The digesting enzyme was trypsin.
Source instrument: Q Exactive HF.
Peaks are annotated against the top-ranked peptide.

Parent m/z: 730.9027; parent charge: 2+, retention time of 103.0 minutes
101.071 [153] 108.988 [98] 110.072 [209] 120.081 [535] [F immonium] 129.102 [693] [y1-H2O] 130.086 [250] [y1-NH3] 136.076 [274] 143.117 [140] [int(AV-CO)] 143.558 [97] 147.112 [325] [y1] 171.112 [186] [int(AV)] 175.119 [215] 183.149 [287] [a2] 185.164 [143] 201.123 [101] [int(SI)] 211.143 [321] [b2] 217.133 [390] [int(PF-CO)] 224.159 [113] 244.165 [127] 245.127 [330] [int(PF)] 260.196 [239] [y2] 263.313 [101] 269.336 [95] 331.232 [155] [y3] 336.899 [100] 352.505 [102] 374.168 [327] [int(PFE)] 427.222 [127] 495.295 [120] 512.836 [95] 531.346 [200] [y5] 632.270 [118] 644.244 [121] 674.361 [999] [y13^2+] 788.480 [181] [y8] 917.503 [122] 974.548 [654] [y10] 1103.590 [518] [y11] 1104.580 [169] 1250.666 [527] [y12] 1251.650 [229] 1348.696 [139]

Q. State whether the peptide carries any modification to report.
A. Modifications to report: none.

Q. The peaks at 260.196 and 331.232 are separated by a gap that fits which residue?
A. Gap of 71.036 observed, consistent with residue mass 71.037 for alanine (A).

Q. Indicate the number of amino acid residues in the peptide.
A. Peptide length = 14 residues.

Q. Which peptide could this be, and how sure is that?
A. IPFEGESAVSIALK
Conf.: confident
Competing matches: nothing close

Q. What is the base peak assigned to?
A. You are looking at y13^2+ at m/z 674.361, which corresponds to the last 13 residues (PFEGESAVSIALK), charge 2+.

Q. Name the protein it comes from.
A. non-specific serine/threonine protein kinase (BATR1942_05680, A0ABM5LW62), residues 208 to 221.

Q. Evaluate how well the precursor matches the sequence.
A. The error is -1.0 ppm relative to the theoretical m/z of 730.9034.

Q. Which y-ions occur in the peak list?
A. y1, y2, y3, y5, y8, y10, y11, y12 and y13.